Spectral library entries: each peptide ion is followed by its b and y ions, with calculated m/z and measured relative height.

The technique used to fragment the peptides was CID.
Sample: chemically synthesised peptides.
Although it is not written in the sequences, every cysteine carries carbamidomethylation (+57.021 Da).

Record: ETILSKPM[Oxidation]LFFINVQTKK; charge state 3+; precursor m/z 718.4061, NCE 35
231.098 / 26 = b2
275.208 / 34 = y2
302.195 / 16 = y5^2
344.182 / 43 = b3
359.216 / 56 = y6^2
376.255 / 36 = y3
385.226 / 52 = b7^2
457.266 / 57 = b4
489.293 / 98 = y8^2
504.314 / 83 = y4
515.286 / 42 = b9^2
544.298 / 77 = b5
562.827 / 73 = y9^2
603.382 / 179 = y5
619.369 / 147 = y10^2
662.354 / 173 = b11^2
672.393 / 141 = b6
692.886 / 247 = y11^2
717.425 / 6 = y6
741.413 / 479 = y12^2
769.445 / 70 = b7
775.918 / 62 = b13^2
805.460 / 388 = y13^2
825.452 / 100 = b14^2
830.509 / 284 = y7
848.976 / 971 = y14^2
889.482 / 50 = b15^2
905.518 / 1000 = y15^2
916.481 / 50 = b8
962.060 / 397 = y16^2
977.578 / 360 = y8
1004.053 / 146 = b17^2
1012.584 / 138 = y17^2
1029.565 / 40 = b9
1124.646 / 67 = y9
1176.633 / 44 = b10
1237.730 / 19 = y10
1323.702 / 14 = b11
1481.818 / 12 = y12
1649.897 / 1 = b14
1696.945 / 4 = y14

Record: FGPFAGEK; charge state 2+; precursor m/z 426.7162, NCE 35
202.611 / 2 = y4^2
276.145 / 6 = y5^2
276.155 / 6 = y2
324.671 / 1000 = y6^2
333.177 / 81 = y3
353.182 / 69 = y7^2
404.214 / 134 = y4
449.218 / 15 = b4
520.255 / 60 = b5
551.282 / 112 = y5
577.277 / 6 = b6
648.335 / 640 = y6
705.357 / 323 = y7
706.320 / 100 = b7

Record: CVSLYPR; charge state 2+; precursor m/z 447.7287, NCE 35
175.119 / 8 = y1
260.106 / 300 = b2
272.172 / 118 = y2
318.179 / 10 = y5^2
347.138 / 65 = b3
367.713 / 1 = y6^2
435.235 / 199 = y3
460.222 / 14 = b4
548.319 / 94 = y4
623.286 / 36 = b5
635.351 / 1000 = y5
720.339 / 5 = b6
734.420 / 11 = y6

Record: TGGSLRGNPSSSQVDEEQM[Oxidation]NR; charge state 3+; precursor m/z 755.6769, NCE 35
216.098 / 6 = b3
282.632 / 7 = y4^2
289.162 / 78 = y2
303.130 / 15 = b4
315.172 / 10 = b7^2
347.153 / 7 = y5^2
372.193 / 47 = b8^2
416.214 / 21 = b5
420.720 / 22 = b9^2
436.197 / 147 = y3
464.236 / 77 = b10^2
469.188 / 40 = y7^2
507.752 / 57 = b11^2
518.722 / 109 = y8^2
551.268 / 47 = b12^2
564.256 / 273 = y4
572.315 / 60 = b6
582.751 / 66 = y9^2
615.297 / 604 = b13^2
626.267 / 85 = y10^2
629.337 / 35 = b7
664.831 / 725 = b14^2
669.783 / 104 = y11^2
693.298 / 250 = y5
713.299 / 34 = y12^2
722.345 / 204 = b15^2
743.379 / 611 = b8
786.866 / 247 = b16^2
818.847 / 9 = y14^2
822.341 / 207 = y6
840.432 / 10 = b9
847.358 / 35 = y15^2
851.387 / 327 = b17^2
915.417 / 180 = b18^2
925.408 / 25 = y16^2
927.464 / 157 = b10
937.368 / 1000 = y7
988.934 / 201 = b19^2
1014.496 / 136 = b11
1025.466 / 18 = y18^2
1036.436 / 445 = y8
1082.488 / 7 = y20^2
1101.528 / 92 = b12
1164.495 / 66 = y9
1229.587 / 83 = b13
1251.527 / 36 = y10
1328.655 / 31 = b14
1338.559 / 35 = y11
1425.591 / 9 = y12
1443.682 / 13 = b15
1522.644 / 1 = y13
1572.725 / 5 = b16
1701.767 / 4 = b17
1829.826 / 1 = b18

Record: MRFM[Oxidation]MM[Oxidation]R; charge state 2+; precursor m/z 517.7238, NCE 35
175.119 / 711 = y1
288.149 / 441 = b2
322.154 / 78 = y2
357.150 / 90 = b5^2
374.153 / 96 = y5^2
435.217 / 1000 = b3
452.204 / 234 = y6^2
582.253 / 449 = b4
600.230 / 22 = y4
713.293 / 320 = b5
747.299 / 637 = y5
860.329 / 742 = b6

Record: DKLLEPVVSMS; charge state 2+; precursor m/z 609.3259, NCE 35
237.090 / 28 = y2
244.129 / 45 = b2
300.174 / 27 = b5^2
324.122 / 90 = y3
357.213 / 53 = b3
398.234 / 37 = b7^2
423.191 / 51 = y4
470.297 / 140 = b4
491.284 / 91 = b9^2
522.259 / 79 = y5
551.812 / 274 = y10^2
556.805 / 1000 = b10^2
599.340 / 893 = b5
619.312 / 348 = y6
696.393 / 42 = b6
748.355 / 281 = y7
795.461 / 72 = b7
861.439 / 60 = y8
894.529 / 304 = b8
974.523 / 81 = y9
981.562 / 89 = b9
1102.618 / 2 = y10
1112.602 / 33 = b10